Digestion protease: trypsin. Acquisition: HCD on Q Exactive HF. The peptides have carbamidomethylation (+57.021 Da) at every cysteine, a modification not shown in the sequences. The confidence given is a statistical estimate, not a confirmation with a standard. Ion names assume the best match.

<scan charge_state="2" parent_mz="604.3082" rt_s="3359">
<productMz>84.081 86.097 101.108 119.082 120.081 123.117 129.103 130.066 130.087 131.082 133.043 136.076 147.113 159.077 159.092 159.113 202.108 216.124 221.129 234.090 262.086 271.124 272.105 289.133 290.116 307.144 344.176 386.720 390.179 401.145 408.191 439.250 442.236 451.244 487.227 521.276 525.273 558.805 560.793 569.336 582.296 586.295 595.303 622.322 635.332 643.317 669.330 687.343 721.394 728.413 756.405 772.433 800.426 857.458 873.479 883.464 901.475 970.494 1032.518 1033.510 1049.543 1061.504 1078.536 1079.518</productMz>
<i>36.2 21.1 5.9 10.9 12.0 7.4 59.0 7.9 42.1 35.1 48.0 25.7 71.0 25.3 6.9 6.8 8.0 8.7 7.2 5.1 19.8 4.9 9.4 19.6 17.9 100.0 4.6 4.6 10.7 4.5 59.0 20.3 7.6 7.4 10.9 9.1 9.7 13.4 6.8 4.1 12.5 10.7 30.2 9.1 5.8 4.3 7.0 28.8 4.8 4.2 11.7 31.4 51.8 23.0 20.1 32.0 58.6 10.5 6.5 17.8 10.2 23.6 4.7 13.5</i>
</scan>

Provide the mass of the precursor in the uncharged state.
1206.602 Da, calculated as (m/z − 1.00728) × 2.

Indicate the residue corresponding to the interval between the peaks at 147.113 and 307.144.
Observed difference: 160.031. Matching residue: cysteine (C) with carbamidomethylation. Residue mass: 160.031.

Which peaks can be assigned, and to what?
147.11 is y1 +K; 307.14 is y2 +C; 408.19 is y3 +T; 521.28 is y4 +I; 622.32 is y5 +T; 721.39 is y6 +V; 439.25 is y7^2 +R; 1049.54 is y9 +GD; 525.27 is y9^2; 560.79 is y10^2 +A; 159.08 is b2 +SA; 487.23 is b5 +GDR; 586.30 is b6 +V; 687.34 is b7 +T; 344.18 is b7^2; 800.43 is b8 +I; 901.48 is b9 +T; 451.24 is b9^2; 1061.50 is b10 +C; 129.10 is y1-H2O; 130.09 is y1-NH3; 289.13 is y2-H2O; 290.12 is y2-NH3; 390.18 is y3-H2O; 1032.52 is y9-NH3; 669.33 is b7-H2O; 883.46 is b9-H2O; 442.24 is b9-H2O^2; 131.08 is a2; 772.43 is a8; 873.48 is a9; 1033.51 is a10; 595.30 is p-H2O^2; 234.09 is internal-TC-CO; 262.09 is internal-TC; 84.08 is immonium K-NH3; 86.10 is immonium L/I; 101.11 is immonium K; 133.04 is immonium C(cam)

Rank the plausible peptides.
SAGDRVTITCK [99%]

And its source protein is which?
Immunoglobulin kappa variable 6-32 (Igkv6-32, A0A140T8N9), residues 34 to 44 (shared; other genes: 1).

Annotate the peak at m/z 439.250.
Ion: y7^2. m/z: 439.250. Corresponds to the last 7 residues (RVTITCK), charge 2+.

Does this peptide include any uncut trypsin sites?
No cut occurred after R5, so the count is 1.